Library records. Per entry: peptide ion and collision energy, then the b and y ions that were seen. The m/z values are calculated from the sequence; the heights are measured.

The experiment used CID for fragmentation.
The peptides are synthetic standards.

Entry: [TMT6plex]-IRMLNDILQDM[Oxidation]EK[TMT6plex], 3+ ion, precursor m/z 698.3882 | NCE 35
```
mz:315.702 int:50 = b3++
mz:343.254 int:100 = b1+
mz:376.276 int:450 = y1+
mz:429.265 int:50 = b5++
mz:486.779 int:999 = b6++
mz:505.318 int:200 = y2+
mz:543.321 int:350 = b7++
mz:599.863 int:549 = b8++
mz:652.354 int:250 = y3+
mz:663.892 int:599 = b9++
mz:675.842 int:50 = y9++
mz:721.405 int:849 = b10++
mz:767.381 int:200 = y4+
mz:794.923 int:100 = b11++
mz:859.444 int:200 = b12++
mz:895.439 int:150 = y5+
mz:972.550 int:100 = b6+
mz:1008.523 int:50 = y6+
mz:1085.634 int:100 = b7+
mz:1121.607 int:100 = y7+
mz:1198.718 int:100 = b8+
```

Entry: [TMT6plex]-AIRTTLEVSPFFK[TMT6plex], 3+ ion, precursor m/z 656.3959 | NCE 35
```
mz:285.700 int:20 = b3++
mz:301.207 int:30 = b1+
mz:335.710 int:30 = y3++
mz:376.276 int:290 = y1+
mz:384.236 int:220 = y4++
mz:386.748 int:30 = b5++
mz:414.291 int:30 = b2+
mz:427.752 int:80 = y5++
mz:443.290 int:60 = b6++
mz:507.811 int:639 = b7++
mz:523.344 int:669 = y2+
mz:557.345 int:270 = b8++
mz:570.393 int:40 = b3+
mz:598.350 int:10 = y8++
mz:600.861 int:999 = b9++
mz:649.388 int:30 = b10++
mz:670.413 int:320 = y3+
mz:671.440 int:120 = b4+
mz:699.398 int:20 = y10++
mz:722.922 int:270 = b11++
mz:767.465 int:949 = y4+
mz:772.488 int:10 = b5+
mz:777.448 int:20 = y11++
mz:796.456 int:140 = b12++
mz:833.990 int:70 = y12++
mz:854.497 int:330 = y5+
mz:885.572 int:40 = b6+
mz:953.566 int:150 = y6+
mz:1014.615 int:170 = b7+
mz:1082.608 int:20 = y7+
mz:1113.683 int:130 = b8+
mz:1195.692 int:10 = y8+
mz:1200.715 int:190 = b9+
mz:1297.768 int:10 = b10+
mz:1444.836 int:10 = b11+
```

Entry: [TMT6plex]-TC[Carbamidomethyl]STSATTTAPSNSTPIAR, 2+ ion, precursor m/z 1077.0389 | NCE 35
```
mz:331.218 int:30 = b1+
mz:456.293 int:160 = y4+
mz:491.249 int:90 = b2+
mz:557.341 int:30 = y5+
mz:578.281 int:120 = b3+
mz:644.373 int:70 = y6+
mz:658.844 int:20 = y13++
mz:679.328 int:190 = b4+
mz:694.362 int:20 = y14++
mz:737.878 int:40 = y15++
mz:758.416 int:40 = y7+
mz:766.360 int:200 = b5+
mz:788.402 int:30 = y16++
mz:831.918 int:10 = y17++
mz:837.397 int:300 = b6+
mz:845.448 int:60 = y8+
mz:938.445 int:300 = b7+
mz:942.500 int:999 = y9+
mz:1013.537 int:739 = y10+
mz:1039.493 int:170 = b8+
mz:1114.585 int:180 = y11+
mz:1140.540 int:250 = b9+
mz:1211.578 int:529 = b10+
mz:1215.633 int:230 = y12+
mz:1316.680 int:310 = y13+
mz:1387.718 int:220 = y14+
mz:1395.662 int:50 = b12+
mz:1474.750 int:380 = y15+
mz:1509.705 int:50 = b13+
mz:1575.797 int:160 = y16+
mz:1596.737 int:50 = b14+
mz:1662.829 int:100 = y17+
mz:1697.785 int:80 = b15+
mz:1822.860 int:100 = y18+
mz:1907.922 int:20 = b17+
mz:1978.959 int:80 = b18+
```

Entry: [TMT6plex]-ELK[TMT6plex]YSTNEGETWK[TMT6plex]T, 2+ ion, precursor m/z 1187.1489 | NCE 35
```
mz:359.213 int:10 = b1+
mz:472.297 int:30 = b2+
mz:477.323 int:70 = y2+
mz:663.403 int:70 = y3+
mz:712.395 int:20 = b8++
mz:740.906 int:20 = b9++
mz:764.450 int:150 = y4+
mz:805.427 int:10 = b10++
mz:829.555 int:240 = b3+
mz:855.951 int:60 = b11++
mz:893.493 int:30 = y5+
mz:948.991 int:60 = b12++
mz:950.514 int:250 = y6+
mz:951.504 int:170 = y12++
mz:992.618 int:160 = b4+
mz:1008.046 int:330 = y13++
mz:1079.557 int:130 = y7+
mz:1127.620 int:999 = b13++
mz:1193.600 int:20 = y8+
mz:1294.648 int:130 = y9+
mz:1381.680 int:170 = y10+
mz:1423.783 int:250 = b8+
mz:1480.805 int:30 = b9+
mz:1544.743 int:160 = y11+
mz:1609.847 int:150 = b10+
mz:1710.895 int:50 = b11+
mz:1896.974 int:60 = b12+
mz:1902.001 int:40 = y12+
```

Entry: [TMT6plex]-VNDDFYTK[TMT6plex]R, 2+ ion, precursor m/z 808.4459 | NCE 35
```
mz:329.239 int:100 = b1+
mz:443.282 int:60 = b2+
mz:472.282 int:160 = y5++
mz:529.795 int:310 = y6++
mz:532.377 int:50 = y2+
mz:558.308 int:839 = b3+
mz:587.309 int:20 = y7++
mz:633.424 int:30 = y3+
mz:644.330 int:40 = y8++
mz:673.335 int:999 = b4+
mz:721.390 int:150 = b8++
mz:796.488 int:50 = y4+
mz:820.404 int:20 = b5+
mz:943.556 int:869 = y5+
mz:983.467 int:50 = b6+
mz:1058.583 int:749 = y6+
mz:1084.515 int:30 = b7+
mz:1173.610 int:40 = y7+
mz:1287.653 int:200 = y8+
mz:1441.773 int:170 = b8+
```

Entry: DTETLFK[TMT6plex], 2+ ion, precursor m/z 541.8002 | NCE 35
```
mz:217.082 int:20 = b2+
mz:346.124 int:20 = b3+
mz:376.276 int:370 = y1+
mz:433.763 int:30 = y5++
mz:447.172 int:90 = b4+
mz:484.287 int:10 = y6++
mz:523.344 int:999 = y2+
mz:560.256 int:400 = b5+
mz:636.428 int:120 = y3+
mz:707.325 int:190 = b6+
mz:737.476 int:70 = y4+
mz:866.518 int:20 = y5+
```

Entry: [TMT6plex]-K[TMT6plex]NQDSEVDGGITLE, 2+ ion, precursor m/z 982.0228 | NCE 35
```
mz:587.428 int:30 = b1+
mz:589.319 int:20 = y6+
mz:630.353 int:80 = b7++
mz:687.867 int:999 = b8++
mz:701.471 int:20 = b2+
mz:716.378 int:80 = b9++
mz:744.888 int:480 = b10++
mz:801.430 int:559 = b11++
mz:803.415 int:10 = y8+
mz:829.530 int:70 = b3+
mz:851.954 int:360 = b12++
mz:908.496 int:300 = b13++
mz:932.457 int:10 = y9+
mz:944.557 int:200 = b4+
mz:1019.489 int:20 = y10+
mz:1031.589 int:10 = b5+
mz:1160.631 int:40 = b6+
mz:1259.700 int:60 = b7+
mz:1374.727 int:100 = b8+
mz:1376.618 int:20 = y13+
mz:1431.748 int:10 = b9+
mz:1488.769 int:10 = b10+
mz:1601.854 int:20 = b11+
```

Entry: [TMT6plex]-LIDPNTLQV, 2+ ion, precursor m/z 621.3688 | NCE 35
```
mz:246.145 int:285 = y2+
mz:343.254 int:71 = b1+
mz:359.229 int:36 = y3+
mz:456.338 int:89 = b2+
mz:571.365 int:196 = b3+
mz:671.372 int:54 = y6+
mz:782.461 int:54 = b5+
mz:786.399 int:71 = y7+
mz:883.509 int:339 = b6+
mz:996.593 int:999 = b7+
```